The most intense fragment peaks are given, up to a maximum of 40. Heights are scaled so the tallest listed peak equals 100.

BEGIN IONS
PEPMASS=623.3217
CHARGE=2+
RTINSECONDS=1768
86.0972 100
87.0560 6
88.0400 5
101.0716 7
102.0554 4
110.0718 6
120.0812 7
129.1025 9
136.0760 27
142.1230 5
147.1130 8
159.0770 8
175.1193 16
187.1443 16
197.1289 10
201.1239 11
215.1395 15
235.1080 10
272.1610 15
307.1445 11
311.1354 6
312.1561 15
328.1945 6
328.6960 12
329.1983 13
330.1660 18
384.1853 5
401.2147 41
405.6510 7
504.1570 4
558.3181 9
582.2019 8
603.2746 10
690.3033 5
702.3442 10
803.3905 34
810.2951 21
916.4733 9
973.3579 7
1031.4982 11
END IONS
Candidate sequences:
- LTDITVSDPER, probability 99%
Mods: none; Formula: C52H88N14O21; Calculated monoisotopic mass: 1244.6248 Da; Backbone bonds with an ion: 7 of 10; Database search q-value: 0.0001; Measured neutral mass: 1244.629 Da; Residues whose order the peaks leave open: L1-T2, S7-D8, P9-E10
Peaks accounted for:
86.0972 L/I immonium
88.0400 D immonium
102.0554 E immonium
175.1193 y1
187.1443 a2
197.1289 b2-H2O
201.1239 internal-TV
215.1395 b2
312.1561 b3-H2O
330.1660 b3
384.1853 y3-NH3
401.2147 y3
603.2746 y5
702.3442 y6
803.3905 y7
916.4733 y8
1031.4982 y9

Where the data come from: The sample was digested using trypsin. Acquired with HCD fragmentation.